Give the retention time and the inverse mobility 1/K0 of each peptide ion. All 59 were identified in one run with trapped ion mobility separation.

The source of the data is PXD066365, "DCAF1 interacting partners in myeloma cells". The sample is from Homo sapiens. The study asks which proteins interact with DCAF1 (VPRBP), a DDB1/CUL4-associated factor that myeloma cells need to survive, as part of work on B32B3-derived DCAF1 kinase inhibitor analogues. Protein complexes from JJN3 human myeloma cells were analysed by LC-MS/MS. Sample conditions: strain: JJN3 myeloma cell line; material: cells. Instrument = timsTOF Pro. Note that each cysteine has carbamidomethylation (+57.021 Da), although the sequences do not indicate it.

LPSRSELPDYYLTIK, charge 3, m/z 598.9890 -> 1/K0 0.815, RT 82.4 min
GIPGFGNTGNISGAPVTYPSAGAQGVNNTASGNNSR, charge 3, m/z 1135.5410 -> 1/K0 1.029, RT 87.4 min
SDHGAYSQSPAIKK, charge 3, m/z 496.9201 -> 1/K0 0.761, RT 12.7 min
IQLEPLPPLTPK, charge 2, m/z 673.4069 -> 1/K0 0.946, RT 87.6 min
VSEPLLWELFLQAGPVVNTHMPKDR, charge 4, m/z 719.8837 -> 1/K0 0.940, RT 110.1 min
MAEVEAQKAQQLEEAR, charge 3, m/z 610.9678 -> 1/K0 0.881, RT 51.8 min
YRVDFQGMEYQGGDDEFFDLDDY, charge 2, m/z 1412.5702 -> 1/K0 1.345, RT 108.5 min
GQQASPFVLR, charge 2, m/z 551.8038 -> 1/K0 0.860, RT 58.6 min
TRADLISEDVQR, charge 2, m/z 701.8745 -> 1/K0 0.960, RT 46.0 min
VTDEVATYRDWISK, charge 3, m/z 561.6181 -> 1/K0 0.802, RT 73.3 min
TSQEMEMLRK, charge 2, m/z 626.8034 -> 1/K0 0.902, RT 40.0 min
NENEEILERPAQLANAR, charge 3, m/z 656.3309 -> 1/K0 0.843, RT 65.4 min
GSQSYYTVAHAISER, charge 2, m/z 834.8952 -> 1/K0 1.094, RT 58.8 min
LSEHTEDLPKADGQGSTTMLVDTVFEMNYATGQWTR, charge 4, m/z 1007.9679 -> 1/K0 1.004, RT 104.7 min
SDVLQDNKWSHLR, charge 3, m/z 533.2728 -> 1/K0 0.795, RT 54.4 min
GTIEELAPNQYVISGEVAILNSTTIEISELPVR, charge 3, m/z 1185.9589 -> 1/K0 1.109, RT 117.8 min
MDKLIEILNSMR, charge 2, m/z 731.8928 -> 1/K0 1.011, RT 96.1 min
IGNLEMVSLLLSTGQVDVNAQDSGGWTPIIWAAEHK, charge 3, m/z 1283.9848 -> 1/K0 1.178, RT 115.1 min
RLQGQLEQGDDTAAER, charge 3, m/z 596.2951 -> 1/K0 0.809, RT 38.9 min
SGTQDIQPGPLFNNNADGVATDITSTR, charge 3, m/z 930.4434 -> 1/K0 1.010, RT 90.9 min
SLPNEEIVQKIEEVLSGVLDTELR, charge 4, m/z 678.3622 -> 1/K0 0.926, RT 118.9 min
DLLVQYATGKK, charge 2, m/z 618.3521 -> 1/K0 0.925, RT 57.4 min
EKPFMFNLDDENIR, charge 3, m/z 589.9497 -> 1/K0 0.819, RT 85.4 min
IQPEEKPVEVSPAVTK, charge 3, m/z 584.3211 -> 1/K0 0.814, RT 49.4 min
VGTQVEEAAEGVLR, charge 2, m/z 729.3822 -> 1/K0 0.970, RT 73.8 min
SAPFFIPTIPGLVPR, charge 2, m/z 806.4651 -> 1/K0 1.032, RT 109.6 min
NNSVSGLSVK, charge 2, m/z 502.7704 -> 1/K0 0.824, RT 39.5 min
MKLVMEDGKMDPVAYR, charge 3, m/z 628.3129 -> 1/K0 0.871, RT 67.7 min
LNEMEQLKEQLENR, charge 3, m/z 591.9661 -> 1/K0 0.817, RT 76.7 min
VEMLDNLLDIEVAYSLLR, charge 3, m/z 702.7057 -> 1/K0 0.958, RT 118.0 min
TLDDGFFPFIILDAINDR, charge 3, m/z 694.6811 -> 1/K0 0.867, RT 118.9 min
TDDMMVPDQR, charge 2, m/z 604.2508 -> 1/K0 0.864, RT 48.6 min
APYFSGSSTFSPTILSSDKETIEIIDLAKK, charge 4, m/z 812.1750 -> 1/K0 1.020, RT 102.0 min
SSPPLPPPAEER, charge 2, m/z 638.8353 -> 1/K0 0.902, RT 57.9 min
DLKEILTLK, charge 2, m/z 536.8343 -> 1/K0 0.869, RT 81.0 min
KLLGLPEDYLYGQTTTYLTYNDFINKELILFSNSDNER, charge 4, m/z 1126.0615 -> 1/K0 1.244, RT 113.4 min
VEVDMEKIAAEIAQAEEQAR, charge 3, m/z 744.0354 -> 1/K0 0.992, RT 103.7 min
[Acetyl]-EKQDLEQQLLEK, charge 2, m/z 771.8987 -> 1/K0 1.028, RT 90.5 min
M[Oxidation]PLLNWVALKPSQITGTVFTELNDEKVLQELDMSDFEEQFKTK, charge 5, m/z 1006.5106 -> 1/K0 1.182, RT 114.7 min
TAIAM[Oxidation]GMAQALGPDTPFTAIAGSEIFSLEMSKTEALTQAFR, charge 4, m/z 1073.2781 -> 1/K0 1.236, RT 117.2 min
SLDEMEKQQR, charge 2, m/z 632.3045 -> 1/K0 0.909, RT 33.2 min
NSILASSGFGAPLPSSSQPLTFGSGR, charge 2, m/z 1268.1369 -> 1/K0 1.272, RT 98.3 min
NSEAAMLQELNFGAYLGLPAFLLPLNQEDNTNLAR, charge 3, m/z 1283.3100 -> 1/K0 1.160, RT 118.8 min
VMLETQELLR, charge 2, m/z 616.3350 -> 1/K0 0.905, RT 76.9 min
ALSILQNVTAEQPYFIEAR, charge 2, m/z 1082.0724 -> 1/K0 1.192, RT 102.6 min
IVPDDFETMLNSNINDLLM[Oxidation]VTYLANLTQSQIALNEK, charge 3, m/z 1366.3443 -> 1/K0 1.400, RT 118.9 min
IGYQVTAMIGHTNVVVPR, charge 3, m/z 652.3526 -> 1/K0 0.912, RT 84.2 min
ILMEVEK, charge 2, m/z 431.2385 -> 1/K0 0.760, RT 48.4 min
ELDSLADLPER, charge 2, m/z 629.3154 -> 1/K0 0.895, RT 73.4 min
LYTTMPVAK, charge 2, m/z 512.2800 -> 1/K0 0.819, RT 51.9 min
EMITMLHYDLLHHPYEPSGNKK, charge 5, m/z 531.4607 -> 1/K0 0.793, RT 75.5 min
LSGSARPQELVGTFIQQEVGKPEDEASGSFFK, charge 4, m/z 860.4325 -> 1/K0 0.990, RT 98.5 min
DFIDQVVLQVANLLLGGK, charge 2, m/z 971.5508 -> 1/K0 1.144, RT 119.7 min
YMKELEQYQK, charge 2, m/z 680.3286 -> 1/K0 0.952, RT 44.3 min
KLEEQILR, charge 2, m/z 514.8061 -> 1/K0 0.838, RT 42.3 min
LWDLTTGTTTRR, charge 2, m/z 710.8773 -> 1/K0 1.008, RT 58.9 min
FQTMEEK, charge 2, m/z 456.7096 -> 1/K0 0.791, RT 33.9 min
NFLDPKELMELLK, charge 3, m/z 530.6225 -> 1/K0 0.839, RT 109.3 min
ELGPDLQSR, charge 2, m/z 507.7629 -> 1/K0 0.811, RT 46.8 min